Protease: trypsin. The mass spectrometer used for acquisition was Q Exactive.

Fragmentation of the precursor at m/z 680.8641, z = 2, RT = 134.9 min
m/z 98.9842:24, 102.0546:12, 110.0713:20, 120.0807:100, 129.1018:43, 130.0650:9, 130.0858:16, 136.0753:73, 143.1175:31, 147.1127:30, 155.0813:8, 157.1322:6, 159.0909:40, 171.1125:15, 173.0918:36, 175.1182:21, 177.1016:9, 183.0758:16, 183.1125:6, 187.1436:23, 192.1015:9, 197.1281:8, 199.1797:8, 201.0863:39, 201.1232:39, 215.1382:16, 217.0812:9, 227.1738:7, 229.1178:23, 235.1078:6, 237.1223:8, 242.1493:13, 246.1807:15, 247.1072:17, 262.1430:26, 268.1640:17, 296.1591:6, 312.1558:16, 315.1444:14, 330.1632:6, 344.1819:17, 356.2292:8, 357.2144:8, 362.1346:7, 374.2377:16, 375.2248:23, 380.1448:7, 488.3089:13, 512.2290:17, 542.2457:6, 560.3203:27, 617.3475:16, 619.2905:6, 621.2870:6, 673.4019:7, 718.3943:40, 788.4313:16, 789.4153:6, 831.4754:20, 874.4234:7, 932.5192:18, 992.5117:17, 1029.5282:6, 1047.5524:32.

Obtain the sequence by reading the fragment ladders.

The uncharged mass of the precursor at m/z 680.8641 (2+) is 1359.714 Da.

The y series is read from the C-terminus and starts from water plus a proton (19.018):
y1 147.1127: +128.0949 = K
y2 262.1430: +115.0303 = D
y3 375.2248: +113.0818 = L/I
y4 488.3089: +113.0841 = L/I
y5 617.3475: +129.0386 = E
y6 718.3943: +101.0468 = T
y7 831.4754: +113.0811 = L/I
y8 932.5192: +101.0438 = T
y9 1047.5524: +115.0332 = D
Delta (MH+ - last y): 313.17 = a gap of unknown composition

Result: <313.17>DTLTELLDK, incomplete where a mass is shown. L = Leu or Ile.

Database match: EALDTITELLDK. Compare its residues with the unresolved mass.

Gap 313.17 -> EAL (313.164)
The peptide's calculated mass is 1359.713 Da.

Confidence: 0.99
Ion assignments: a1 (102.0546) | y1-H2O (129.1018) | y1-NH3 (130.0858) | y1 (147.1127) | a2 (173.0918) | b2-H2O (183.0758) | b2 (201.0863) | y2 (262.1430) | b3-H2O (296.1591) | internal LDT-H2O (312.1558) | internal LDT (330.1632) | internal ITE (344.1819) | y3-H2O (357.2144) | y3 (375.2248) | y4 (488.3089) | b5-H2O (512.2290) | y5 (617.3475) | y6 (718.3943) | y7 (831.4754) | y8 (932.5192) | y9-H2O (1029.5282) | y9 (1047.5524)